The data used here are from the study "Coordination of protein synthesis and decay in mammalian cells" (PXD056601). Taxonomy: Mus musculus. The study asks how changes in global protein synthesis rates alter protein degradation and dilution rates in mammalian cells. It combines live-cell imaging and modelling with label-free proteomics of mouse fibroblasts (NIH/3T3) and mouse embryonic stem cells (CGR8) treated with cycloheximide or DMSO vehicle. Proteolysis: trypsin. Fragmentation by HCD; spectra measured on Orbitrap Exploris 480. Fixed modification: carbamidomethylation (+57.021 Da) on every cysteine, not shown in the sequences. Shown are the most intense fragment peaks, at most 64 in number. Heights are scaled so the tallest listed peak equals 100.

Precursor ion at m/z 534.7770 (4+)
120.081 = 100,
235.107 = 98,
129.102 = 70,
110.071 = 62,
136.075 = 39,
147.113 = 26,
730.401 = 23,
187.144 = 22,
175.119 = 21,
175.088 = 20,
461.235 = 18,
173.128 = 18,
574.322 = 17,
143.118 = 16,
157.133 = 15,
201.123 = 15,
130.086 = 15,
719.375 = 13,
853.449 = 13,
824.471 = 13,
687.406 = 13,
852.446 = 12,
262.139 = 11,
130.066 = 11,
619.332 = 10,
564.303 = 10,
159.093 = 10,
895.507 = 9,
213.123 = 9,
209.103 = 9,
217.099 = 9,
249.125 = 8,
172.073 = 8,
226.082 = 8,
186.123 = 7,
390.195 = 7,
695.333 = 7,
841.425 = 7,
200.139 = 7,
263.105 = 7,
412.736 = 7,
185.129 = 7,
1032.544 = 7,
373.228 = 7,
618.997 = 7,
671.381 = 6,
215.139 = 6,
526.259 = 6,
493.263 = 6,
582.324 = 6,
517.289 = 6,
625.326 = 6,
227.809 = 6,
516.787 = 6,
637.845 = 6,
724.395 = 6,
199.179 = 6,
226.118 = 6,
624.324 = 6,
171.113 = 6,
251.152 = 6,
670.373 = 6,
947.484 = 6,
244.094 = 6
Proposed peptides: {"DFEDGIGKELHAHLLAQDK": "50%", "DFENGIGKELHAHLLAQDK at M+1": "40%"}
Observed mass: 2135.079 Da
Annotated peaks for the first candidate: 110.071: Imm-H, 120.081: Imm-F, 129.102: y1-H2O, 130.086: y1-NH3, 143.118: int. GI-CO, 147.113: y1, 157.133: int. LA-CO, 171.113: int. GI, 185.129: int. LA, 186.123: int. GK, 209.103: int. HA, 235.107: a2, 244.094: int. QD, 251.152: int. LH, 262.139: y2, 263.105: b2, 390.195: y3, 412.736: y7 2+, 461.235: y4, 516.787: y9 2+, 517.289: y9 2+ 13C, 574.322: y5, 582.324: y16 3+, 625.326: y17 3+, 637.845: y11 2+, 670.373: y6-NH3, 687.406: y6, 730.401: y13 2+, 824.471: y7, 895.507: y8, 1032.544: y9